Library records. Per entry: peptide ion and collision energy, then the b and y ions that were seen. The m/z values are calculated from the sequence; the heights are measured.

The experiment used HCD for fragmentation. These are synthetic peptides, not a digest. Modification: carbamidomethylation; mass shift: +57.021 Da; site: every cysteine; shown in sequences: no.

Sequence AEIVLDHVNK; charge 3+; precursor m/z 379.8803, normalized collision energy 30
m_z 147.113 rel_int 100.0 ann y1
m_z 201.087 rel_int 50.5 ann b2
m_z 261.156 rel_int 27.0 ann y2
m_z 360.224 rel_int 15.2 ann y3
m_z 363.201 rel_int 33.2 ann y6^2+
m_z 412.735 rel_int 26.6 ann y7^2+
m_z 469.277 rel_int 13.3 ann y8^2+
m_z 497.283 rel_int 36.3 ann y4
m_z 612.310 rel_int 50.7 ann y5
m_z 725.394 rel_int 80.2 ann y6
m_z 824.462 rel_int 24.1 ann y7

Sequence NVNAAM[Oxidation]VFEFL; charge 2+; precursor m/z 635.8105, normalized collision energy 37
m_z 132.102 rel_int 100.0 ann y1
m_z 214.119 rel_int 49.6 ann b2
m_z 279.170 rel_int 97.9 ann y2
m_z 328.162 rel_int 34.0 ann b3
m_z 470.236 rel_int 35.1 ann b5
m_z 617.271 rel_int 73.7 ann b6
m_z 716.340 rel_int 29.0 ann b7

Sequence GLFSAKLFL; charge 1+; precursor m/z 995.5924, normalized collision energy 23
m_z 318.181 rel_int 1.2 ann b3
m_z 405.213 rel_int 3.0 ann b4
m_z 476.250 rel_int 13.7 ann b5
m_z 520.349 rel_int 13.1 ann y4
m_z 591.386 rel_int 4.1 ann y5
m_z 604.345 rel_int 16.4 ann b6
m_z 678.419 rel_int 5.5 ann y6
m_z 717.429 rel_int 100.0 ann b7
m_z 825.487 rel_int 3.5 ann y7
m_z 864.498 rel_int 77.2 ann b8

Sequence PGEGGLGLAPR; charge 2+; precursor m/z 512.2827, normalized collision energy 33
m_z 155.081 rel_int 61.6 ann b2
m_z 175.119 rel_int 17.3 ann y1
m_z 272.172 rel_int 20.4 ann y2
m_z 284.124 rel_int 38.4 ann b3
m_z 341.146 rel_int 12.5 ann b4
m_z 343.209 rel_int 21.2 ann y3
m_z 398.167 rel_int 5.5 ann b5
m_z 456.293 rel_int 9.0 ann y4
m_z 511.251 rel_int 10.4 ann b6
m_z 513.314 rel_int 63.8 ann y5
m_z 626.398 rel_int 12.9 ann y6
m_z 681.357 rel_int 5.8 ann b8
m_z 683.420 rel_int 23.4 ann y7
m_z 740.441 rel_int 62.0 ann y8
m_z 752.394 rel_int 2.9 ann b9
m_z 869.484 rel_int 38.7 ann y9
m_z 926.505 rel_int 100.0 ann y10

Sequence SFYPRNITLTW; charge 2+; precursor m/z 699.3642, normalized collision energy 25
m_z 205.097 rel_int 52.2 ann y1
m_z 235.108 rel_int 19.7 ann b2
m_z 306.145 rel_int 95.5 ann y2
m_z 398.171 rel_int 9.1 ann b3
m_z 419.229 rel_int 4.7 ann y3
m_z 439.730 rel_int 0.8 ann b7^2+
m_z 490.253 rel_int 7.5 ann b8^2+
m_z 500.782 rel_int 2.6 ann y8^2+
m_z 520.277 rel_int 2.6 ann y4
m_z 546.795 rel_int 6.7 ann b9^2+
m_z 582.314 rel_int 8.5 ann y9^2+
m_z 597.319 rel_int 22.5 ann b10^2+
m_z 651.325 rel_int 1.5 ann b5
m_z 765.368 rel_int 1.8 ann b6
m_z 878.452 rel_int 15.7 ann b7
m_z 903.505 rel_int 1.5 ann y7
m_z 979.500 rel_int 29.2 ann b8
m_z 1000.557 rel_int 42.2 ann y8
m_z 1092.584 rel_int 100.0 ann b9
m_z 1163.621 rel_int 13.3 ann y9
m_z 1193.631 rel_int 70.3 ann b10

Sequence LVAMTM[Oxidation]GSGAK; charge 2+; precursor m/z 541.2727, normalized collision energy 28
m_z 147.113 rel_int 1.3 ann y1
m_z 213.160 rel_int 48.5 ann b2
m_z 218.150 rel_int 0.5 ann y2
m_z 275.171 rel_int 1.4 ann y3
m_z 284.197 rel_int 17.6 ann b3
m_z 334.158 rel_int 3.1 ann y7^2+
m_z 362.203 rel_int 0.9 ann y4
m_z 399.678 rel_int 3.9 ann y8^2+
m_z 415.237 rel_int 1.2 ann b4
m_z 419.225 rel_int 4.0 ann y5
m_z 435.196 rel_int 8.4 ann y9^2+
m_z 484.731 rel_int 4.7 ann y10^2+
m_z 516.285 rel_int 0.3 ann b5
m_z 566.260 rel_int 5.3 ann y6
m_z 663.320 rel_int 0.3 ann b6
m_z 667.308 rel_int 22.6 ann y7
m_z 798.348 rel_int 19.6 ann y8
m_z 807.374 rel_int 0.1 ann b8
m_z 864.395 rel_int 0.1 ann b9
m_z 869.386 rel_int 100.0 ann y9
m_z 935.432 rel_int 0.3 ann b10
m_z 968.454 rel_int 5.9 ann y10

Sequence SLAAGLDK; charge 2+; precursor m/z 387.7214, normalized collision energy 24
m_z 147.113 rel_int 2.2 ann y1
m_z 201.123 rel_int 40.7 ann b2
m_z 252.145 rel_int 0.1 ann y5^2+
m_z 262.140 rel_int 10.5 ann y2
m_z 272.160 rel_int 8.1 ann b3
m_z 287.663 rel_int 1.3 ann y6^2+
m_z 343.198 rel_int 0.7 ann b4
m_z 344.205 rel_int 3.1 ann y7^2+
m_z 375.224 rel_int 1.9 ann y3
m_z 400.219 rel_int 0.6 ann b5
m_z 432.245 rel_int 11.8 ann y4
m_z 503.282 rel_int 19.7 ann y5
m_z 574.320 rel_int 100.0 ann y6
m_z 628.330 rel_int 0.1 ann b7
m_z 687.404 rel_int 1.6 ann y7

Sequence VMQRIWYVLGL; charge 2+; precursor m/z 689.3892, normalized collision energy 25
m_z 132.102 rel_int 10.4 ann y1
m_z 189.123 rel_int 35.5 ann y2
m_z 231.116 rel_int 2.4 ann b2
m_z 302.207 rel_int 38.4 ann y3
m_z 359.175 rel_int 0.7 ann b3
m_z 401.276 rel_int 6.0 ann y4
m_z 407.723 rel_int 3.2 ann b6^2+
m_z 489.255 rel_int 39.8 ann b7^2+
m_z 515.276 rel_int 4.5 ann b4
m_z 538.789 rel_int 28.6 ann b8^2+
m_z 564.339 rel_int 5.0 ann y5
m_z 595.331 rel_int 5.4 ann b9^2+
m_z 623.842 rel_int 5.5 ann b10^2+
m_z 628.360 rel_int 10.2 ann b5
m_z 750.419 rel_int 1.4 ann y6
m_z 814.439 rel_int 24.8 ann b6
m_z 977.503 rel_int 47.4 ann b7
m_z 1019.604 rel_int 1.7 ann y8
m_z 1076.571 rel_int 100.0 ann b8
m_z 1147.662 rel_int 6.0 ann y9
m_z 1189.655 rel_int 25.8 ann b9
m_z 1246.677 rel_int 7.9 ann b10
m_z 1278.703 rel_int 0.7 ann y10